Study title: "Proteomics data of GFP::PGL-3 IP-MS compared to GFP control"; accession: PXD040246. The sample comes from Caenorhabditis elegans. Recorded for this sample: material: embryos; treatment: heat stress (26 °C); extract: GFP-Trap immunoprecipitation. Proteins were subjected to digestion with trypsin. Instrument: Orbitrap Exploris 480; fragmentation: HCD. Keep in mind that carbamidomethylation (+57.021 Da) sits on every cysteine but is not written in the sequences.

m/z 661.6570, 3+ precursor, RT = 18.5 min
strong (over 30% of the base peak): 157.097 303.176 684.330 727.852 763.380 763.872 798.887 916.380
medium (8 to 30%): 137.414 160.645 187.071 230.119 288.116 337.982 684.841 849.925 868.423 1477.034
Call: VGETAASGVQTNHIEADQR
Est. probability: 90%
Modifications: none
Theoretical neutral mass: 1981.9453 Da
Precursor mass error: +1.9 ppm
Backbone bonds with an ion: 6 of 18
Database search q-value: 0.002
From protein: Warthog protein 1 (wrt-1, Q94128)
Residues: 220-238
Taxon: Caenorhabditis elegans
Neutral mass: 1981.949 Da
Order not shown by the fragments: V1-G2, E3-T4, G8-N12, H13-D17, Q18-R19
Peak assignments: 157.097 [b2], 187.071 [GE internal], 288.116 [GET internal], 303.176 [y2], 684.330 [y12^2], 727.852 [y13^2], 798.887 [y15^2], 868.423 [y7]